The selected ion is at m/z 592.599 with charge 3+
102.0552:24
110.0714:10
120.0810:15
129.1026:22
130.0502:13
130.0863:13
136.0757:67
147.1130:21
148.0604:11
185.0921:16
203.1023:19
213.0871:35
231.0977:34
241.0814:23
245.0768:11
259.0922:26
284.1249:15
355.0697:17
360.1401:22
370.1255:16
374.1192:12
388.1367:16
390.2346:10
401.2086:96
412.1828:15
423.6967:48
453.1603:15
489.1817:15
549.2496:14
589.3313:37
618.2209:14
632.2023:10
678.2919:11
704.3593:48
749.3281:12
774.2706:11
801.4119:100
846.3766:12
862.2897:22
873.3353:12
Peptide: TEEEEEDLPDAQTAAK, probability 0.99
Modifications: none
Chemical formula: C72H114N18O34
Theoretical neutral mass: 1774.7745 Da
Protein: Regulator of G-protein signaling 10 (RGS10, O43665)
Protein positions: 158-173
Taxon: Homo sapiens
Measured neutral mass: 1774.775 Da
Order not shown by the fragments: T1-E2, E6-D7, A11-Q12, T13-A15
Fragment matches: 102.0552 [Imm-E], 129.1026 [y1-H2O], 130.0863 [y1-NH3], 147.1130 [y1], 203.1023 [a2], 213.0871 [b2-H2O], 231.0977 [b2], 241.0814 [int EE-H2O], 245.0768 [int ED], 259.0922 [int EE], 284.1249 [int PDA], 360.1401 [b3], 370.1255 [int EEE-H2O], 374.1192 [int EED], 388.1367 [int EEE], 390.2346 [y4], 401.2086 [y8^2], 412.1828 [int PDAQ], 489.1817 [b4], 589.3313 [y6], 618.2209 [b5], 704.3593 [y7], 801.4119 [y8], 862.2897 [b7]

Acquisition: Sample source (organism): Homo sapiens. Sample details: material: formalin-fixed paraffin-embedded tumor tissue; clinical group: diffuse large B-cell lymphoma; mixed: patient tumor and super-SILAC cell line standard; extract: tryptic peptides, strong anion exchange fractionation. Peptides were generated by digestion with trypsin. Fragmentation mode: HCD.